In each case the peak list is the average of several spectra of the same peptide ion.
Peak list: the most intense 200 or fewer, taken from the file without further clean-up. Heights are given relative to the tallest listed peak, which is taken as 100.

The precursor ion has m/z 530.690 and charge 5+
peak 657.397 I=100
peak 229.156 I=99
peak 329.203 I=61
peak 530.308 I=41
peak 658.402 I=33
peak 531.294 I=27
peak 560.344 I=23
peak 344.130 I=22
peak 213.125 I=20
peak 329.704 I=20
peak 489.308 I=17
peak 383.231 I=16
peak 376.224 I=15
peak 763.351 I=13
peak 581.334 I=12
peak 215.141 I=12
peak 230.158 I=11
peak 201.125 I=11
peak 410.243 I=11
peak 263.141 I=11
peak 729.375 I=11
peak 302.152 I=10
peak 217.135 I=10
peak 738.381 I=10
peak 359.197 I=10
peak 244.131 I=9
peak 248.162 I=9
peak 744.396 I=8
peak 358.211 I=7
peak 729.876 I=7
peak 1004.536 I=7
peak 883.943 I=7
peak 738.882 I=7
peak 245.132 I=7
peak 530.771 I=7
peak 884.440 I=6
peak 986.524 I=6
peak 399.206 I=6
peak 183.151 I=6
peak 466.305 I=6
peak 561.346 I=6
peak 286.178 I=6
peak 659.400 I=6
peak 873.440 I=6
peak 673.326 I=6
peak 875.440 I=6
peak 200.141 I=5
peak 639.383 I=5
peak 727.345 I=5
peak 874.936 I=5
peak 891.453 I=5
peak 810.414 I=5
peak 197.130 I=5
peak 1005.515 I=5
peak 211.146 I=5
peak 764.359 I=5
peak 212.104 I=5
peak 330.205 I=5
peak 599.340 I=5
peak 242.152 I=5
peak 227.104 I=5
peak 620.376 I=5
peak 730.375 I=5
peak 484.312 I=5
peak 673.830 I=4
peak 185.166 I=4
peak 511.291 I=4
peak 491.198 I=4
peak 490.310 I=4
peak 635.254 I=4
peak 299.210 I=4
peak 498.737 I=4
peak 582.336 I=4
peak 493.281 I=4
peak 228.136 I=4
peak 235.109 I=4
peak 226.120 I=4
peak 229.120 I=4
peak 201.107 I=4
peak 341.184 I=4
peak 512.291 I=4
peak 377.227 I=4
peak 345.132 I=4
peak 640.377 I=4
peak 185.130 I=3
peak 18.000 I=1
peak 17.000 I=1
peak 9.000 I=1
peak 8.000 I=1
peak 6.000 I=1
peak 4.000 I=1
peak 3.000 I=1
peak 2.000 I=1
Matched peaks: 248.162 is y2+; 376.224 is y3+; 489.308 is y4+; 560.344 is y5+; 657.397 is y6+; 329.203 is y6++; 484.312 is b4+; 599.340 is b5+; 891.453 is b7+; 1004.536 is b8+; 738.381 is b12++; 883.943 is b15++; 358.211 is y3-H2O+; 359.197 is y3-NH3+; 639.383 is y6-H2O+; 640.377 is y6-NH3+; 466.305 is b4-H2O+; 581.334 is b5-H2O+; 744.396 is b6-H2O+; 873.440 is b7-H2O+; 986.524 is b8-H2O+; 729.375 is b12-H2O++; 874.936 is b15-H2O++; 215.141 is a2+; 183.151 is int(IP-CO); 185.130 is int(AL); 201.125 is int(LD-CO); 211.146 is int(IP); 229.120 is int(LD); 235.109 is int(FS); 242.152 is int(LQ); 344.130 is int(PMD); 410.243 is int(PALQ); 491.198 is int(PMDF); 511.291 is int(PALQT); 635.254 is int(PMDFSG); 329.704 is y6++ iso1; 330.205 is y6++ iso2; 345.132 is int(PMD) iso1; 377.227 is y3+ iso1; 490.310 is y4+ iso1; 561.346 is y5+ iso1; 582.336 is b5-H2O+ iso1; 658.402 is y6+ iso1; 659.400 is y6+ iso2; 729.876 is b12-H2O++ iso1; 730.375 is b12-H2O++ iso2; 738.882 is b12++ iso1; 875.440 is b15-H2O++ iso1; 884.440 is b15++ iso1
Putative peptide: ELKLDYELKPMDFSGIIPALQTK
Probability: 99%
Modifications: none
Molecular formula: C122H197N27O36S
Intensity explained: 59%
Protein match: Glutamine-binding periplasmic protein (glnH, P0AEQ3)
Position in protein: 60-82
Species: Escherichia coli
Order taken from the database: E1-L4, Y6-E7, K9-D12, F13-G15, T22-K23

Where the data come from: Source organism: Escherichia coli. Fragmentation technique: HCD.